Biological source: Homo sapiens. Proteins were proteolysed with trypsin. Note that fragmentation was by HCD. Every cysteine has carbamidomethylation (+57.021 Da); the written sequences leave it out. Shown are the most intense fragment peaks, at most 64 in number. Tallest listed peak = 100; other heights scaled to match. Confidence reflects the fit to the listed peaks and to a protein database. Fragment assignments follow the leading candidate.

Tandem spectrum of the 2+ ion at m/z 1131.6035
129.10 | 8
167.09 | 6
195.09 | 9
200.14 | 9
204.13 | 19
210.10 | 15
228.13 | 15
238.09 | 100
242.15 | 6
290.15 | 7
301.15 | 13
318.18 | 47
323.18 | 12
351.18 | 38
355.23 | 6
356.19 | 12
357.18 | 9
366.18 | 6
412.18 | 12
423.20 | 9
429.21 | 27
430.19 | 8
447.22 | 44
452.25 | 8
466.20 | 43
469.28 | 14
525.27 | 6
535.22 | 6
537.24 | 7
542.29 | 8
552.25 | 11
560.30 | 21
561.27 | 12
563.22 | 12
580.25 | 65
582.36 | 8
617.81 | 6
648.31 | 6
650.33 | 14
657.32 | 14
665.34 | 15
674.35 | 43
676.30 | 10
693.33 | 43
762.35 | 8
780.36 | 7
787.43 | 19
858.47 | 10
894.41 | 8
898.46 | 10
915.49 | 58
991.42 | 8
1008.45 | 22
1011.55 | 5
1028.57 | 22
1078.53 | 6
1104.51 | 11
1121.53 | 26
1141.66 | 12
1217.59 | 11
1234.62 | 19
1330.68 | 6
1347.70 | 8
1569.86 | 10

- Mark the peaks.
  204.13 -> y2, 318.18 -> y3, 447.22 -> y4, 560.30 -> y5, 674.35 -> y6, 787.43 -> y7, 858.47 -> y8, 915.49 -> y9, 1028.57 -> y10, 1141.66 -> y11, 1569.86 -> y15, 238.09 -> b2, 351.18 -> b3, 466.20 -> b4, 580.25 -> b5, 693.33 -> b6, 780.36 -> b7, 894.41 -> b8, 1008.45 -> b9, 1121.53 -> b10, 561.27 -> b10²⁺, 1234.62 -> b11, 617.81 -> b11²⁺, 1347.70 -> b12, 129.10 -> y1-H2O, 301.15 -> y3-NH3, 429.21 -> y4-H2O, 430.19 -> y4-NH3, 542.29 -> y5-H2O, 657.32 -> y6-NH3, 898.46 -> y9-NH3, 1011.55 -> y10-NH3, 563.22 -> b5-NH3, 676.30 -> b6-NH3, 762.35 -> b7-H2O, 991.42 -> b9-NH3, 1104.51 -> b10-NH3, 1217.59 -> b11-NH3, 1330.68 -> b12-NH3, 210.10 -> a2, 323.18 -> a3, 552.25 -> a5, 665.34 -> a6, 200.14 -> NI-CO internal, 228.13 -> NI internal, 242.15 -> IGA internal, 355.23 -> LIGA internal, 356.19 -> GAIN internal, 357.18 -> NIE internal, 366.18 -> HLD internal

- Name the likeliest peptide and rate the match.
  [+43.0058]-GHLDNISNNLLIGAINIENGK [almost certain]

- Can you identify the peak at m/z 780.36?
  The ion b7 accounts for m/z 780.36: the first 7 residues (GHLDNIS), charge 1+.